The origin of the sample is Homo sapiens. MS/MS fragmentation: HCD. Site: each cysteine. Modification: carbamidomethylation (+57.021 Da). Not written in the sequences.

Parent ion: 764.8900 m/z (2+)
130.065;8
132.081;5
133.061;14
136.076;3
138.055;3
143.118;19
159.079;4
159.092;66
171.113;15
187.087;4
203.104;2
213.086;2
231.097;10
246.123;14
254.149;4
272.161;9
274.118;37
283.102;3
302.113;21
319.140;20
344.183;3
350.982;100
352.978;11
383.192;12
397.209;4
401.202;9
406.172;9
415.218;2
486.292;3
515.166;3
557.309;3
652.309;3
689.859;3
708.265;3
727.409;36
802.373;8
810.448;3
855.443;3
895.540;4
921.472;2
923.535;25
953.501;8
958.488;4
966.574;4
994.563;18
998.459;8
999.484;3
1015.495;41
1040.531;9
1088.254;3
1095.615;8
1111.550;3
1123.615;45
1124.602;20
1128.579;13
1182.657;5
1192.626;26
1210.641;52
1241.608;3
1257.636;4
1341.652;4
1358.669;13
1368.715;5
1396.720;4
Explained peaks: y1 +N = 133.061 | y2 +W = 319.140 | y3 +S = 406.172 | y7 = 802.373 | y9 +GR = 1015.495 | y10 +L = 1128.579 | y12 +TE = 1358.669 | b2 +AV = 171.113 | b3 +T = 272.161 | b4 +E = 401.202 | b7 +LGR = 727.409 | b9 +PV = 923.535 | b10 +A = 994.563 | b11 +E = 1123.615 | b12 +S = 1210.641 | b13 +W = 1396.720 | y2-NH3 = 302.113 | y10-NH3 = 1111.550 | y12-NH3 = 1341.652 | b3-H2O = 254.149 | b4-H2O = 383.192 | b12-H2O = 1192.626 | b13-H2O^2 = 689.859 | a2 = 143.118 | a9 = 895.540 | a10 = 966.574 | a11 = 1095.615 | int(TE-CO) = 203.104 | int(TE-H2O) = 213.086 | int(TE) = 231.097 | int(SW-CO) = 246.123 | int(SW) = 274.118 | int(TEL) = 344.183 | int(PVAE) = 397.209 | W immonium = 159.092
Match: AVTELGRPVAESWN
Match probability: 99%
Also possible: none
Calculated mass: 1527.7682 Da; Error: -1.8 ppm; Neutral mass: 1527.765 Da; Stretches of unproven order: A1-V2, G6-R7, P8-V9